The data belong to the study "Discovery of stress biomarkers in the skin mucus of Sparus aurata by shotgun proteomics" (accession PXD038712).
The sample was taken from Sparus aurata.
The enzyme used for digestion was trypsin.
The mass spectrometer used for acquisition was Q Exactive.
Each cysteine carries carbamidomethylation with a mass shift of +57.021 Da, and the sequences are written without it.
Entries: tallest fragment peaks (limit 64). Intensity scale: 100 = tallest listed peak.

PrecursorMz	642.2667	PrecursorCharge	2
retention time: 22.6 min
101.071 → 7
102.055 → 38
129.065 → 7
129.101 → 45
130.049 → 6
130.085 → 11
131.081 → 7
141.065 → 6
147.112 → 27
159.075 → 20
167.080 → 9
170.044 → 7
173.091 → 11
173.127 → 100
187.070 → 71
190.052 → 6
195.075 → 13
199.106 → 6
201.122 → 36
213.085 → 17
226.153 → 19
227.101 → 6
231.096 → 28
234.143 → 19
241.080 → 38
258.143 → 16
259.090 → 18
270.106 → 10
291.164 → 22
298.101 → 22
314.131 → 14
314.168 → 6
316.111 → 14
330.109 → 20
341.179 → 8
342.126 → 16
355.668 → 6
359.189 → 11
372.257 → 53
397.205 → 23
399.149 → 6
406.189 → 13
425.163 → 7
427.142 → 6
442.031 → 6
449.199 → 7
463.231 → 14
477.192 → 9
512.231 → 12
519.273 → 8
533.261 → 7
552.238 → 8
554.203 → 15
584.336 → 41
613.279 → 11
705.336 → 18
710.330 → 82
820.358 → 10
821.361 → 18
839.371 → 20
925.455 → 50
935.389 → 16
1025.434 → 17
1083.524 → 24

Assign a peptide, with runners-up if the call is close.
* EEGEEPTDYSK (firm, 99%)

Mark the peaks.
102.055 (a1), 129.101 (y1-H2O), 130.085 (y1-NH3), 147.112 (y1), 231.096 (a2), 234.143 (y2), 241.080 (b2-H2O), 259.090 (b2), 298.101 (b3-H2O), 314.131 (int. PTD), 316.111 (b3), 355.668 (y6(2+)), 397.205 (y3), 427.142 (b4-H2O), 477.192 (int. PTDY), 512.231 (y4), 613.279 (y5), 710.330 (y6), 821.361 (y7-H2O), 839.371 (y7), 1025.434 (y9)

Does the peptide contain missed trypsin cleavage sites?
The peptide contains none.

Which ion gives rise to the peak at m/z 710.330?
Identity of m/z 710.330: y6 - the last 6 residues (PTDYSK), charge 1+.